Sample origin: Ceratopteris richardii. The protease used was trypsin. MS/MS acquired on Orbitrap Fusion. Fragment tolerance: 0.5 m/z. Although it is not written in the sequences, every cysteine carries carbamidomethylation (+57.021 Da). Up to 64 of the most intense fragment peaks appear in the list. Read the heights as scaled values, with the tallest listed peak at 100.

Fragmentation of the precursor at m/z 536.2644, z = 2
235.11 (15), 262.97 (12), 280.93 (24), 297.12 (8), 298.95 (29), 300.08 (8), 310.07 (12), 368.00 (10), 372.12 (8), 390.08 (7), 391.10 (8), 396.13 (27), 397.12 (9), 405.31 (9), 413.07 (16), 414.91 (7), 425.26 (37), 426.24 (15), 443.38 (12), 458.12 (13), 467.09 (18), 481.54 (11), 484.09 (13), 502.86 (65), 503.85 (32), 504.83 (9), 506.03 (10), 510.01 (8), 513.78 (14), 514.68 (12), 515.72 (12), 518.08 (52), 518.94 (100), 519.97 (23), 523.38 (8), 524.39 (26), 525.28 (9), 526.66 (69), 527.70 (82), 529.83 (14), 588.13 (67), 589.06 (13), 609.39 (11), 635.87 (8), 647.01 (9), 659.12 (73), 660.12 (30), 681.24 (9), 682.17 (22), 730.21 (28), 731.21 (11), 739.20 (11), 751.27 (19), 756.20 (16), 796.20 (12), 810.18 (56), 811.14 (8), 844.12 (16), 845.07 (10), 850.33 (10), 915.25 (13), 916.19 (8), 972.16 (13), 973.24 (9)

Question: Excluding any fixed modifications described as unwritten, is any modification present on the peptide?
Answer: None to report.

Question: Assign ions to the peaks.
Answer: {"413.07": "b5", "425.26": "y3", "458.12": "y8++", "467.09": "b6-NH3", "484.09": "b6", "588.13": "y4", "589.06": "y4 isotope", "659.12": "y5", "660.12": "y5 isotope", "730.21": "y6", "731.21": "y6 isotope", "844.12": "y7", "845.07": "y7 isotope", "915.25": "y8", "916.19": "y8 isotope"}

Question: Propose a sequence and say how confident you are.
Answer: VGANAAYSYR
Certainty: 99%

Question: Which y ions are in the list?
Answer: y3, y4, y5, y6, y7 and y8.

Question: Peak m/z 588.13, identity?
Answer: Assignment for m/z 588.13: y4, i.e. the last 4 residues (YSYR), charge 1+.

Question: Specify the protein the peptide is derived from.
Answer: Protein kinase domain-containing protein (KP509_18G018800, A0A8T2SQ29), residues 331 to 340 (not unique: other genes encoding it, 1).

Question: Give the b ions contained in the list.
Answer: b5 and b6.